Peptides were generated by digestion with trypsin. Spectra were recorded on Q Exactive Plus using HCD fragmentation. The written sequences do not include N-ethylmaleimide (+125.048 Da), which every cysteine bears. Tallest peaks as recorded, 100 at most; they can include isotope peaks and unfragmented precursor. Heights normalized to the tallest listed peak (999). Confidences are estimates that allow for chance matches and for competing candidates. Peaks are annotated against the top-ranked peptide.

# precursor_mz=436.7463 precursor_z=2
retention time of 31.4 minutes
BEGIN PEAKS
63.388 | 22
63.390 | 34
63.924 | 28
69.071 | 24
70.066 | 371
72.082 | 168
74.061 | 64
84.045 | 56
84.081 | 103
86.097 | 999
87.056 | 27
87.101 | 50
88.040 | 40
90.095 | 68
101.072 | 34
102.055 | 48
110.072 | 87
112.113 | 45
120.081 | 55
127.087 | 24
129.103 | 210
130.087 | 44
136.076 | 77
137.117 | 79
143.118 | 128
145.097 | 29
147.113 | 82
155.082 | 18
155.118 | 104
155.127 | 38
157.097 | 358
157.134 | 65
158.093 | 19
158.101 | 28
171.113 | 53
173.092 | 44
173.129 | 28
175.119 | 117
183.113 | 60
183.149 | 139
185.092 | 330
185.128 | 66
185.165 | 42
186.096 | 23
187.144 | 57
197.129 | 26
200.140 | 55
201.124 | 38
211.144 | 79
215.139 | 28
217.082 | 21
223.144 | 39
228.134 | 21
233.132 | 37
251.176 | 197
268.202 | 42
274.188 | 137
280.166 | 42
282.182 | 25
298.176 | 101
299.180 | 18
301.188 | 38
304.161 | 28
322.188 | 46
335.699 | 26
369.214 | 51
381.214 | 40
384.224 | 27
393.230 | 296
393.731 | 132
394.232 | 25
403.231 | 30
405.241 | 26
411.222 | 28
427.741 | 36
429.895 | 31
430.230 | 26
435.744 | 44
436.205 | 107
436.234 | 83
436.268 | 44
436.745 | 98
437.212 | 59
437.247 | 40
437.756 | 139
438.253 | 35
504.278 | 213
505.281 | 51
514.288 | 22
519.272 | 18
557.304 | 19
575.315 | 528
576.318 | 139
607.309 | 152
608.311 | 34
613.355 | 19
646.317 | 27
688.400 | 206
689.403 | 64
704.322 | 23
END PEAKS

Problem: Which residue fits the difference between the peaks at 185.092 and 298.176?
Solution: The distance between the peaks is 113.084, which fits the residue mass of leucine or isoleucine (L/I), 113.084.

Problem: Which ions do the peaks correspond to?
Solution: 175.119 [y1], 274.188 [y2], 403.231 [y3], 504.278 [y4], 575.315 [y5], 688.400 [y6], 393.230 [y7^2+], 185.092 [b2], 298.176 [b3], 369.214 [b4], 158.093 [y1-17], 557.304 [y5-18], 335.699 [y6-18^2+], 384.224 [y7-18^2+], 280.166 [b3-18], 157.097 [a2], 427.741 [precursor-18^2+], 436.745 [precursor^2+], 145.097 [internal-AT-28], 155.082 [internal-AT-18], 157.134 [internal-IA-28], 173.092 [internal-AT], 183.149 [internal-PI-28], 185.128 [internal-IA], 211.144 [internal-PI], 282.182 [internal-PIA], 70.066 [Imm-P], 72.082 [Imm-V], 74.061 [Imm-T], 84.045 [Imm-E-18], 86.097 [Imm-L/I], 102.055 [Imm-E], 87.101 [Imm-L/I isotope], 158.101 [a2 isotope], 186.096 [b2 isotope], 299.180 [b3 isotope], 393.731 [y7^2+ isotope], 394.232 [y7^2+ 2nd isotope], 437.247 [precursor^2+ isotope], 505.281 [y4 isotope], 576.318 [y5 isotope], 689.403 [y6 isotope]

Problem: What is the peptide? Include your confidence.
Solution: SPIATEVR
Estimated confidence: firm
Competing matches: n/a

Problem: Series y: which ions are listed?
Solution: y1, y2, y3, y4, y5, y6 and y7.

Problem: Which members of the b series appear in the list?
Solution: b2, b3 and b4.

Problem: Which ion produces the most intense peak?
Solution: It is Imm-L/I at m/z 86.097: the immonium ion of leucine or isoleucine.

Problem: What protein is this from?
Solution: Lipid scramblase CLPTM1L (Dmel\CG4332, Q9VYG3), residues 61 to 68.